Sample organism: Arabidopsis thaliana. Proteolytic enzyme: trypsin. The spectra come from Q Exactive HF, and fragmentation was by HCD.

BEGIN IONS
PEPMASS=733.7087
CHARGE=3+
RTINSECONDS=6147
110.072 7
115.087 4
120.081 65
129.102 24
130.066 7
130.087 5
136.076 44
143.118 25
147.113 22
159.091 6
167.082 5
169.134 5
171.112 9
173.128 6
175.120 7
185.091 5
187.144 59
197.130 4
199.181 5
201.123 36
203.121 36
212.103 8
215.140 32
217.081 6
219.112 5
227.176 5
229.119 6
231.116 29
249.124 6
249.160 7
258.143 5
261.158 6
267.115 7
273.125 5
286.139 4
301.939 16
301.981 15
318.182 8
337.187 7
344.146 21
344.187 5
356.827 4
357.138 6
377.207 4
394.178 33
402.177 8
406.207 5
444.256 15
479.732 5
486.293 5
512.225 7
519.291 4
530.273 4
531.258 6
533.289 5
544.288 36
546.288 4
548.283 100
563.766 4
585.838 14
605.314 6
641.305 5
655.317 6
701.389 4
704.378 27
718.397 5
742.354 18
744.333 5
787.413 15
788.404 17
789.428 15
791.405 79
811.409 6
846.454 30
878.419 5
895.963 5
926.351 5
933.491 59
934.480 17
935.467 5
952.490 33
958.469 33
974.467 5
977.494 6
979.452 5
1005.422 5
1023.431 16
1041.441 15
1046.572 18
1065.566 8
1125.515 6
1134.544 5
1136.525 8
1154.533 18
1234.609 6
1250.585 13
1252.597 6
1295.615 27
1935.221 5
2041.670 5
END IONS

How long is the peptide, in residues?
20 residues in total.

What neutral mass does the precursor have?
Mass (neutral) 2198.104 Da, computed as (m/z − 1.00728) × 3.

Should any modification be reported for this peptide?
Affirmative: oxidation to kynurenine on W19.

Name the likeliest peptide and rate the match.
{"GLFAEHSPLLDDISGVPNW[Trp->Kynurenin]K": "90%"}

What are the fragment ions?
147.113 y1 +K, 337.187 y2 +W[Trp->Kynurenin], 548.283 y4 +PN, 704.378 y6 +GV, 791.405 y7 +S, 1134.544 y10 +DDI, 171.112 b2 +GL, 318.182 b3 +F, 655.317 b6 +AEH, 742.354 b7 +S, 952.490 b9 +PL, 1065.566 b10 +L, 533.289 b10 2+, 1295.615 b12 +DD, 129.102 y1-H2O, 130.087 y1-NH3, 530.273 y4-H2O, 531.258 y4-NH3, 934.480 b9-H2O, 143.118 a2, 258.143 int(ISG), 344.146 int(LDD), 402.177 int(PNW[Trp->Kynurenin]), 110.072 Imm-H, 120.081 Imm-F, 159.091 Imm-W